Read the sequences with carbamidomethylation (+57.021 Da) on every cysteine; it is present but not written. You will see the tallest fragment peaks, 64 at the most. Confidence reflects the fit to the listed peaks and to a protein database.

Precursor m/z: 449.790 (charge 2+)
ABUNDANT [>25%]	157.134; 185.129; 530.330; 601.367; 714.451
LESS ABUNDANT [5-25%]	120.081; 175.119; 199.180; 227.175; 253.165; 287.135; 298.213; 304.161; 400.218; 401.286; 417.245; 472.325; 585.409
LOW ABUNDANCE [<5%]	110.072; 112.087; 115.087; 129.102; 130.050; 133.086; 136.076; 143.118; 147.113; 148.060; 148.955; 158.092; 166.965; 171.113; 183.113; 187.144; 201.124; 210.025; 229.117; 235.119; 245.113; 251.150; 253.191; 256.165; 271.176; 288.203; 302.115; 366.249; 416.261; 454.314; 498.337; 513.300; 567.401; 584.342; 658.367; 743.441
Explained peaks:
- 175.119: y1
- 288.203: y2
- 401.286: y3
- 530.330: y4
- 601.367: y5
- 714.451: y6
- 185.129: b2
- 298.213: b3
- 158.092: y1-NH3
- 271.176: y2-NH3
- 513.300: y4-NH3
- 584.342: y5-NH3
- 157.134: a2
- 199.180: int(LL-CO)
- 227.175: int(LL)
- 112.087: imm(R-NH3)
Candidates:
1. ALLAELLR (prob. 0.99)
PTMs: none | Chemical formula: C41H75N11O11 | Intensity explained: 69% | Cleavages seen: 6 of 7 | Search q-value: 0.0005 | Measured neutral mass: 897.565 Da | Peptide ends: one end was not made by the enzyme | Residues whose order the peaks leave open: A1-L2

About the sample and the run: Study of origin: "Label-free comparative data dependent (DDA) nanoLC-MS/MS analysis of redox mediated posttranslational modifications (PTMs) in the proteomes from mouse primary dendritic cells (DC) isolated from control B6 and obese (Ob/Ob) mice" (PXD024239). The sample analysed here came from Mus musculus. Protease used: trypsin. The data come from Q Exactive HF.